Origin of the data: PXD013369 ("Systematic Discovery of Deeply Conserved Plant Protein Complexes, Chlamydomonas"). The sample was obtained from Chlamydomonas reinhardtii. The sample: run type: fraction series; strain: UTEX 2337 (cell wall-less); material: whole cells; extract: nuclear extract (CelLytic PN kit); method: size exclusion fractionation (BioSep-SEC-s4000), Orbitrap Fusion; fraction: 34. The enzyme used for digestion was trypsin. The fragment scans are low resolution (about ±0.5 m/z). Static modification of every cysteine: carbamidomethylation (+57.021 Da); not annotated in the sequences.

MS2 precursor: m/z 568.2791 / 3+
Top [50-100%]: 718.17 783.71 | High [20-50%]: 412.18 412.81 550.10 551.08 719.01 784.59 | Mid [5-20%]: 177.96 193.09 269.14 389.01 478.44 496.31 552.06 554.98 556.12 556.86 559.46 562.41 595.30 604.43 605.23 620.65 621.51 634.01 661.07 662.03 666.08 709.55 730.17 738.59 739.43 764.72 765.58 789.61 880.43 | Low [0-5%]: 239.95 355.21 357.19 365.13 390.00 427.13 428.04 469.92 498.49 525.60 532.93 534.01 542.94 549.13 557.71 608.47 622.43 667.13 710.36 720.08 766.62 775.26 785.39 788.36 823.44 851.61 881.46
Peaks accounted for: 823.44 y6; 412.18 y6²⁺; 469.92 y7²⁺; 554.98 y9²⁺; 661.07 y11²⁺; 718.17 y12²⁺; 783.71 y13²⁺; 269.14 b2; 496.31 b4; 595.30 b5; 880.43 b8; 764.72 b13²⁺; 365.13 b3-H2O; 604.43 y10²⁺ or b11-H2O²⁺; 562.41 prec-H2O³⁺; 881.46 b8 M+1
Peptide matches:
* HMNLVLGDSEEFRR (prob. 99%)
Modifications: none
Monoisotopic mass: 1701.8257 Da
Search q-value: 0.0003
Neutral mass: 1701.815 Da